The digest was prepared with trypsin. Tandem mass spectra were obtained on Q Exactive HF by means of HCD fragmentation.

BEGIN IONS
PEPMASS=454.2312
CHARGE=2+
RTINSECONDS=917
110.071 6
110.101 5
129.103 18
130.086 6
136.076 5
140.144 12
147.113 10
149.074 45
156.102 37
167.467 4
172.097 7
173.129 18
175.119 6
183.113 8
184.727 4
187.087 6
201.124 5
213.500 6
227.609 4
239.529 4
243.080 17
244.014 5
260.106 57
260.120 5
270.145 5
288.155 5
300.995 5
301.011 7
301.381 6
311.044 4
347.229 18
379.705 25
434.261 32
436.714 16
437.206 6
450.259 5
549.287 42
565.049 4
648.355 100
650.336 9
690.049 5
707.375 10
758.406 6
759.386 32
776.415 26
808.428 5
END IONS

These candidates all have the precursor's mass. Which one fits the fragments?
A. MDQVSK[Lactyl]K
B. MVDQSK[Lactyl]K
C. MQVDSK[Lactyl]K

Best fit: C

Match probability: 90%
Ions assigned: 129.10 [y1-H2O+]; 130.09 [y1-NH3+]; 147.11 [y1+]; 243.08 [b2-NH3+]; 260.11 [b2+]; 270.15 [internal SK[Lactyl]-H2O]; 288.16 [internal SK[Lactyl]]; 347.23 [y2+]; 379.71 [y6-H2O++]; 434.26 [y3+]; 549.29 [y4+]; 648.36 [y5+]; 758.41 [y6-H2O+]; 759.39 [y6-NH3+]; 776.42 [y6+]